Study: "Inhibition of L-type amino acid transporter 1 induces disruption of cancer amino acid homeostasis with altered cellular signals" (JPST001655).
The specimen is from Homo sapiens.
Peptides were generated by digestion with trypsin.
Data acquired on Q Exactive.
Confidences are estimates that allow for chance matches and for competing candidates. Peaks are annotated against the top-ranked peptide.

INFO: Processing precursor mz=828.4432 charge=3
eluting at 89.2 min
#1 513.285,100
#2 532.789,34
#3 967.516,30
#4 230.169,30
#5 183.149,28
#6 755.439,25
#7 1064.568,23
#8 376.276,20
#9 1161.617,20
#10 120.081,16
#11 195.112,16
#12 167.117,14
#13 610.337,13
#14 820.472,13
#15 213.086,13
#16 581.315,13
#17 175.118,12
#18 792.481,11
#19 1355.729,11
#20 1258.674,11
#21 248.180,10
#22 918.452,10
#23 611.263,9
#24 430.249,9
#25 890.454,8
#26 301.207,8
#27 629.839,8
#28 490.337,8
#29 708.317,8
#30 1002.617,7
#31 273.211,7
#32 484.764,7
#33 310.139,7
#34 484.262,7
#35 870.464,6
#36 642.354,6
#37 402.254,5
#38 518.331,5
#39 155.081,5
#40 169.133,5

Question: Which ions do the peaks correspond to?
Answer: 513.285 b(3)-H3PO4 | 532.789 y(9)²⁺ | 967.516 y(8) | 230.169 intact tag | 755.439 y(6) | 1064.568 y(9) | 1161.617 y(10) | 195.112 int(PP) | 167.117 int(PP-CO) | 610.337 b(4)-H3PO4 | 820.472 b(6)-H3PO4 | 213.086 int(PD) | 581.315 y(10)²⁺ | 175.118 y(1) | 1355.729 y(12) | 1258.674 y(11) | 918.452 b(6) | 611.263 b(3) | 430.249 b(2) | 890.454 a(6) | 301.207 b(1) | 629.839 y(11)²⁺ | 708.317 b(4) | 273.211 a(1) | 484.764 y(8)²⁺ iso1 | 310.139 int(PPD) | 484.262 y(8)²⁺ | 870.464 y(7) | 642.354 y(5) | 402.254 a(2) | 518.331 int(PPLPI)

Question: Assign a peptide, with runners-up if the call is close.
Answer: [TMT6plex]-AET[Phospho]PPLPIPPPPPDIQPLER
Confidence in the match: almost certain, 99%
Alternative assignments: none in contention

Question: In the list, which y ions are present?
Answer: y1, y5, y6, y7, y8, y9, y10, y11 and y12.

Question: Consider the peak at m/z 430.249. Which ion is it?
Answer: Peak at m/z 430.249, assigned b(2): the first 2 residues (AE), charge 1+.

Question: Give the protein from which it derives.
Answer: Homeobox and leucine zipper protein Homez (HOMEZ, Q8IX15), residues 449 to 468.